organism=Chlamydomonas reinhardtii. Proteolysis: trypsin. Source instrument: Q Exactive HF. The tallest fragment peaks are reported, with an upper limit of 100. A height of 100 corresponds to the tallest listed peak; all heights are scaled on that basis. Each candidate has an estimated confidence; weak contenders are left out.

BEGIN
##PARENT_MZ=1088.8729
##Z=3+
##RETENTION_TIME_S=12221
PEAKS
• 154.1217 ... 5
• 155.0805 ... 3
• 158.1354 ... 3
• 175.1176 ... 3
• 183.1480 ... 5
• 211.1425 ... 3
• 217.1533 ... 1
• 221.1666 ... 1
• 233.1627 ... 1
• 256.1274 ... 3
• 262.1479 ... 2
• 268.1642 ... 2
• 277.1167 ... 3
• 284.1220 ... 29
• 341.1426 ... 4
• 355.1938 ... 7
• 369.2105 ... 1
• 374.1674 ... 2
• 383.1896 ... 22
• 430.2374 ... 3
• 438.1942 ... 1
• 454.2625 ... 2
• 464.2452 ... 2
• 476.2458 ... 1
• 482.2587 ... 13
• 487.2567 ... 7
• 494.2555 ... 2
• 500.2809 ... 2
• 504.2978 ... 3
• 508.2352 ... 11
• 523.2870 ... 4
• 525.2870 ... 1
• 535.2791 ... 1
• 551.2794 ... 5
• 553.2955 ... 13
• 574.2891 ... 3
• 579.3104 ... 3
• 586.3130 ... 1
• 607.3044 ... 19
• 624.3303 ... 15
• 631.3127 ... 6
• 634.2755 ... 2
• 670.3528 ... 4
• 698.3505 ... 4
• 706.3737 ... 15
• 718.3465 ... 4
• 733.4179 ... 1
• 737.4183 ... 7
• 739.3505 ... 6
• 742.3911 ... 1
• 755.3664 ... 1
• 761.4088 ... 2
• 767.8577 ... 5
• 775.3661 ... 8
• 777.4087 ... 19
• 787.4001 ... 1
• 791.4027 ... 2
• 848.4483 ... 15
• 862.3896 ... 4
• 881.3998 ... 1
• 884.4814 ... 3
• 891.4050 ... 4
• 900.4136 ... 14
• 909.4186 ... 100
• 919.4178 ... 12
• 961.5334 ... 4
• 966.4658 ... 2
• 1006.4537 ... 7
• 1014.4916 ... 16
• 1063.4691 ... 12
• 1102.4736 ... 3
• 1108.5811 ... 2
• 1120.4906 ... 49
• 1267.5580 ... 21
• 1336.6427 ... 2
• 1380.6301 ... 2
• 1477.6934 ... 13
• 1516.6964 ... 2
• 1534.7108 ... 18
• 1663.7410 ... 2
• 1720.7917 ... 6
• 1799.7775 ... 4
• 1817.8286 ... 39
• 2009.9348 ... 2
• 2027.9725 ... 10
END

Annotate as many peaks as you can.
y(1) (175.1176) | y(2) (262.1479) | y(4) (430.2374) | y(5) (487.2567) | y(6) (574.2891) | y(7) (631.3127) | y(8) (718.3465) | y(9) (775.3661) | y(10) (862.3896) | y(11) (919.4178) | y(12) (1006.4537) | y(13) (1063.4691) | y(14) (1120.4906) | y(15) (1267.5580) | y(15)^2 (634.2755) | y(16) (1380.6301) | y(17) (1477.6934) | y(17)^2 (739.3505) | y(18) (1534.7108) | y(18)^2 (767.8577) | y(19) (1663.7410) | y(20) (1720.7917) | y(21) (1817.8286) | y(21)^2 (909.4186) | y(23) (2027.9725) | y(23)^2 (1014.4916) | b(5) (508.2352) | b(6) (607.3044) | b(7) (706.3737) | b(8) (777.4087) | b(9) (848.4483) | b(10) (961.5334) | b(11) (1108.5811) | y(14)-H2O (1102.4736) | y(18)-H2O (1516.6964) | y(21)-H2O^2 (900.4136) | y(23)-H2O (2009.9348) | a(6) (579.3104) | int. PG (155.0805) | int. IP-CO (183.1480) | int. IP (211.1425) | int. PAS (256.1274) | int. IPG (268.1642) | int. FE (277.1167) | int. PGE (284.1220) | int. PGEG (341.1426) | int. FEP (374.1674) | int. PGEV (383.1896) | int. PGEGP (438.1942) | int. PGEVV (482.2587) | int. PLPGE (494.2555) | int. PLPGEG (551.2794) | int. PGEVVA (553.2955)

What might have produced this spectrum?
[-17.0265]-QIPGEVVAALFEPLPGEGPLFGGSGSGSGSGPASR (0.99)

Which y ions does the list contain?
y1, y2, y4, y5, y6, y7, y8, y9, y10, y11, y12, y13, y14, y15, y16, y17, y18, y19, y20, y21 and y23.

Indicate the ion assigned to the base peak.
m/z 909.4186 represents y(21)^2, namely the last 21 residues (PGEGPLFGGSGSGSGSGPASR), charge 2+.

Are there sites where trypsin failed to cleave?
Zero.